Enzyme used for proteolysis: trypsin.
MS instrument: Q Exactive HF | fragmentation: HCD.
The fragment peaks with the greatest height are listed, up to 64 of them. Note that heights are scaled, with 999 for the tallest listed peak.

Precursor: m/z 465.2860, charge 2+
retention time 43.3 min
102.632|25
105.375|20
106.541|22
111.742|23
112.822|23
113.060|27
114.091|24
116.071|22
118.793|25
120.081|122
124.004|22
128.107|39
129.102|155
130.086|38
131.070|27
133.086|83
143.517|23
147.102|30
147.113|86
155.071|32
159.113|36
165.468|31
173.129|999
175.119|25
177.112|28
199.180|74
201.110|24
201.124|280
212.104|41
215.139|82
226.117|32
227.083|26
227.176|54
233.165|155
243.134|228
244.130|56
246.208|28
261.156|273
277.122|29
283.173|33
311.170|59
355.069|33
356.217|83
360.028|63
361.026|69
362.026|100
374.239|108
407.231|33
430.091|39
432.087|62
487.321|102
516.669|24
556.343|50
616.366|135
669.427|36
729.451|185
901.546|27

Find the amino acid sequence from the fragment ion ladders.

Neutral mass 928.557 Da (precursor m/z 465.2860, 2+).

y ions in order from the C-terminus, measured from water plus a proton (19.018):
y1 147.113: +128.095 = K
y2 261.156: +114.043 = N
y3 374.239: +113.083 = L/I
y4 487.321: +113.082 = L/I
y5 616.366: +129.045 = E
y6 729.451: +113.085 = L/I
How far from the last y ion to MH+? 200.11 = a gap that fits L/I + S, or T + V (order open)

So far the sequence reads [gap 200.11]LELLNK, with masses in place of the unread parts. Leu and Ile weigh the same, so both are written L.

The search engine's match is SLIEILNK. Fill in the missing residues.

- SL: calculated 200.116, observed 200.11
Whole peptide: calculated 928.559 Da, measured 928.557.

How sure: 99%
Peak identities: a2+ (173.129), b2+ (201.124), y2+ (261.156), internal-IE (243.134), y6+ (729.451), y1-H2O+ (129.102), y5+ (616.366), y3+ (374.239), y4+ (487.321), y1+ (147.113), internal-LIE (356.217), internal-IE-CO (215.139), internal-LI-CO (199.180), y2-NH3+ (244.130), internal-LI (227.176), y1-NH3+ (130.086)